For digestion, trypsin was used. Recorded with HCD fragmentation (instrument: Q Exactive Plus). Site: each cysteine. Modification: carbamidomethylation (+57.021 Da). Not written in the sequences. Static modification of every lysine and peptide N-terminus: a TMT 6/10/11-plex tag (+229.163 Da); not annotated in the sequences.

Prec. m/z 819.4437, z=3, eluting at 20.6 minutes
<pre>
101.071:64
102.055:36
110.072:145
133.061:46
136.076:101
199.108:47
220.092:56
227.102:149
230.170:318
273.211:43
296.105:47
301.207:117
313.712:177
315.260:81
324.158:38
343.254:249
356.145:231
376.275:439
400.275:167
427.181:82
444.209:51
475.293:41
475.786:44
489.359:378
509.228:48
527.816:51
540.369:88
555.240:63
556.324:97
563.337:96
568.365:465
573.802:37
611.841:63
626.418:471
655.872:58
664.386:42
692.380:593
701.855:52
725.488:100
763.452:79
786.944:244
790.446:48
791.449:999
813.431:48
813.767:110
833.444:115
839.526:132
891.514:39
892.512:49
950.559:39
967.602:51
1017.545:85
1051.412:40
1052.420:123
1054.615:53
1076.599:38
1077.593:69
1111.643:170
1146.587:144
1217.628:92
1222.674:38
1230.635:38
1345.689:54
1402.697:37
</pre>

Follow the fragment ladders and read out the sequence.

The neutral mass is 2455.309 Da for the 3+ precursor at m/z 819.4437.

y ions: C-terminus first, starting mass water plus a proton (19.018):
y1 376.275: +357.257 = K(+229.16)
y2 489.359: +113.084 = L/I
y3 626.418: +137.059 = H
y4 725.488: +99.070 = V
y5 839.526: +114.038 = N
y7 1054.615: +215.089 = tentatively N + T, or Q + S, order unknown
y8 1111.643: +57.028 = G
Mass difference, last y ion to MH+: 1344.67 = residues left unassigned

b-ion series, N-terminus onward, starting at 1.007 (a proton):
b1 301.207: +300.200 = A with the terminal +229.16
b2 400.275: +99.068 = V
b3 563.337: +163.062 = Y
b4 692.380: +129.043 = E
b5 791.449: +99.069 = V
b7 1017.545: +226.096 = tentatively E + P, order unknown
b8 1146.587: +129.042 = E
b9 1217.628: +71.041 = A
b10 1345.689: +128.061 = Q
b11 1402.697: +57.008 = G

Partial sequence: AVYEV<226.096>EAQG<215.089>NVHLK. Read L as L or I.

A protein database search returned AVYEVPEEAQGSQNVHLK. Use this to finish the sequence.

PE accounts for the 226.096 gap (calc. 226.095).
SQ accounts for the 215.089 gap (calc. 215.091).
Its calculated mass is 2455.311 Da, and the precursor gives 2455.309.

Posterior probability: 99%
Labelled peaks: 101.07 imm(Q) | 102.06 imm(E) | 110.07 imm(H) | 136.08 imm(Y) | 199.11 int. PE-CO | 227.10 int. PE | 230.17 cleaved tag | 273.21 a1 | 301.21 b1 | 313.71 y3^2 | 356.15 int. PEE | 376.28 y1 | 400.28 b2 | 427.18 int. PEEA | 475.79 y6-NH3^2 | 489.36 y2 | 527.82 y7^2 | 555.24 int. PEEAQ | 556.32 y8^2 | 563.34 b3 | 611.84 y9-NH3^2 | 626.42 y3 | 655.87 y10^2 | 664.39 a4 | 692.38 b4 | 725.49 y4 | 763.45 a5 | 791.45 b5 | 813.77 precursor-NH3^3 | 833.44 y13^2 | 839.53 y5 | 950.56 y6-NH3 | 1017.55 b7 | 1054.62 y7 | 1111.64 y8 | 1146.59 b8 | 1217.63 b9 | 1222.67 y9-NH3 | 1345.69 b10 | 1402.70 b11